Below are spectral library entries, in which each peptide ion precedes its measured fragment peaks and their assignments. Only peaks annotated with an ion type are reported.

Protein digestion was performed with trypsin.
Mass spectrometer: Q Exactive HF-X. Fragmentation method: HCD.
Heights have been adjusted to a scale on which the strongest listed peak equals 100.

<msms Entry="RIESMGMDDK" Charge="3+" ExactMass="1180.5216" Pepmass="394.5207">
<masses>102.057 104.055 129.104 130.088 147.115 262.143 270.195 377.171 399.241 458.278 468.261 486.274 565.237 674.342</masses>
<heights>22 83 100 38 71 45 16 40 35 21 34 98 67 18</heights>
<assignment>"imm E" "imm M" "y1-H2O" "y1-NH3" "y1" "y2" "b2" "y3" "b3" "a4" "b4-H2O" "b4" "y5" "b6"</assignment>
</msms>
Confidence in the match: near certain, 99%

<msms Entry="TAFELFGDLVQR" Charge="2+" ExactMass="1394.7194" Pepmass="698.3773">
<masses>120.083 145.099 173.095 175.122 249.127 277.122 303.182 320.165 390.208 402.256 431.199 449.209 515.337 562.300 630.365 687.388 834.459 947.544 1076.588 1223.661</masses>
<heights>79 29 34 14 21 51 10 25 18 8 8 21 28 9 9 75 100 61 31 17</heights>
<assignment>"imm F" "a2" "b2" "y1" "FE-CO internal" "FE internal" "y2" "b3" "FEL internal" "y3" "b4-H2O" "b4" "y4" "b5" "y5" "y6" "y7" "y8" "y9" "y10"</assignment>
</msms>
Confidence in the match: near certain, 99%

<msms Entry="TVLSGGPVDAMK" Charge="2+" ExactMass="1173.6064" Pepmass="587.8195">
<masses>129.104 147.115 173.131 201.126 202.086 278.156 312.160 314.212 315.171 349.195 401.245 464.224 660.347 717.369 774.392 843.410 861.425 956.504 974.510</masses>
<heights>5 3 100 59 2 2 2 5 1 6 1 7 6 6 23 2 39 3 38</heights>
<assignment>"y1-H2O" "y1" "a2" "b2" "SGG internal" "y2" "PVD internal" "b3" "LSGG internal" "y3" "b4" "y4" "y6" "y7" "y8" "y9-H2O" "y9" "y10-H2O" "y10"</assignment>
</msms>
Confidence in the match: near certain, 99%